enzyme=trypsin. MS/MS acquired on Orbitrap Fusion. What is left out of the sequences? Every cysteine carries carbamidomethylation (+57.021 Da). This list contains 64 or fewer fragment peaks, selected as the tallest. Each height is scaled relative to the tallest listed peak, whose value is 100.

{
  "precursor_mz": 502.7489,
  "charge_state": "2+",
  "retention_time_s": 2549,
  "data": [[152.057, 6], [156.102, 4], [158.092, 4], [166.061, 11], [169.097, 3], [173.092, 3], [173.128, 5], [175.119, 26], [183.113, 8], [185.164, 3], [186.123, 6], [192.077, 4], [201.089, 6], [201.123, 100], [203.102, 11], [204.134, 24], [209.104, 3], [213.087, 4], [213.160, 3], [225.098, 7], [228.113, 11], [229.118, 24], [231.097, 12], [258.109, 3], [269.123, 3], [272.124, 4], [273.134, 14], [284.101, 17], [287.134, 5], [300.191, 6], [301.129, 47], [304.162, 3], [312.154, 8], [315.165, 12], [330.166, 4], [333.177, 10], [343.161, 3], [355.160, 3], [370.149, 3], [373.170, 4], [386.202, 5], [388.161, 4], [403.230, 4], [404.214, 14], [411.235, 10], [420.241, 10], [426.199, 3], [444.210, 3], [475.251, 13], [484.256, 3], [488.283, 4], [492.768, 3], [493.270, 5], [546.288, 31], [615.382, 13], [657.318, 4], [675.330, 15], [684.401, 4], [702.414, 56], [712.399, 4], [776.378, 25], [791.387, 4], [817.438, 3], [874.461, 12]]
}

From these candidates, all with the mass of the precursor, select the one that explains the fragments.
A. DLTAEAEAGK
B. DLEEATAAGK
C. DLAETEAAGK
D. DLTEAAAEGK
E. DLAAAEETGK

Answer: D
Matched b and y ions: 7 for A, 3 for B, 4 for C, 9 for D and 3 for E.

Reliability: 99%
Annotation:
ion	m/z
internal EA-CO	173.092
y2-H2O	186.123
internal EA	201.089
a2	201.123
internal TE-CO	203.102
y2	204.134
internal TE-H2O	213.087
b2	229.118
internal TE	231.097
internal AEG	258.109
internal EAA	272.124
b3-H2O	312.154
y3-H2O	315.165
b3	330.166
y3	333.177
internal EAAA	343.161
internal TEAA	373.170
y4-H2O	386.202
y4	404.214
y5	475.251
y6	546.288
y7-H2O	657.318
y7	675.330
y8	776.378
Probably co-isolated: YHSLVVER/2 at m/z 501.77, with y1 175.119, b2 301.129, y2 304.162, b3 388.161, y3 403.230, y5 615.382, y6 702.414